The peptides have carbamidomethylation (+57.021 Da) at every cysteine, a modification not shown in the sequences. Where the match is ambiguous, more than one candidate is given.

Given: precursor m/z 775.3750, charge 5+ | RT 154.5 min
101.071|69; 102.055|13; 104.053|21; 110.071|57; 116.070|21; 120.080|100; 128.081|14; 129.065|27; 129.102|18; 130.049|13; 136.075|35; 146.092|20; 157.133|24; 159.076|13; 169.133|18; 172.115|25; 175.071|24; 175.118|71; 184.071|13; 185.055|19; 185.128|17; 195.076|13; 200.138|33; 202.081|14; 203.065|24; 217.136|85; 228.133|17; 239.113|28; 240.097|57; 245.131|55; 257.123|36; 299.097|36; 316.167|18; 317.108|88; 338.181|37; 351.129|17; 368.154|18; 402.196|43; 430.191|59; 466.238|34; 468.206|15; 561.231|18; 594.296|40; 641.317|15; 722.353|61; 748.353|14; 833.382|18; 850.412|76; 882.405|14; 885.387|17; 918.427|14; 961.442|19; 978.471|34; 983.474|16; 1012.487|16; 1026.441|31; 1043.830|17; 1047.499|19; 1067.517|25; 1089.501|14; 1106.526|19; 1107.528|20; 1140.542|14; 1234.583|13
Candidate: DSNIMIAPSGTDHHQLLHTNQQSLQQQQQQQYR - very likely, 90%
Mods: none; Error: -0.6 ppm; Intensity explained: 68%; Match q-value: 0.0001; Protein's organism: Brugia malayi; Measured neutral mass: 3871.839 Da
Explained peaks: Q immonium 101.07, M immonium 104.05, H immonium 110.07, Y immonium 136.08, int. IA-CO 157.13, int. GT 159.08, a2 175.07, y1 175.12, int. SN-H2O 184.07, b2-H2O 185.06, int. IA 185.13, int. NI-CO 200.14, int. SN 202.08, b2 203.07, int. IM-CO 217.14, int. NI 228.13, int. HT 239.11, int. IM 245.13, int. QQ 257.12, b3-H2O 299.10, int. MIA 316.17, b3 317.11, y2 338.18, a4 402.20, b4 430.19, y3 466.24, b5 561.23, y4 594.30, y5 722.35, y6-NH3 833.38, y6 850.41, y7-NH3 961.44, y7 978.47, y8-NH3 1089.50, y8 1106.53, y8 M+1 1107.53, y9 1234.58

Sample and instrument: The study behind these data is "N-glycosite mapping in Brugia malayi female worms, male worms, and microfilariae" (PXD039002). The sample derives from Brugia malayi. Conditions of this sample: material: whole worms; time: adult male; treatment: PNGase F deglycosylation in 18O water; extract: total tryptic peptides (no enrichment). The peptides come from proteins digested with trypsin. Spectrometer: Q Exactive.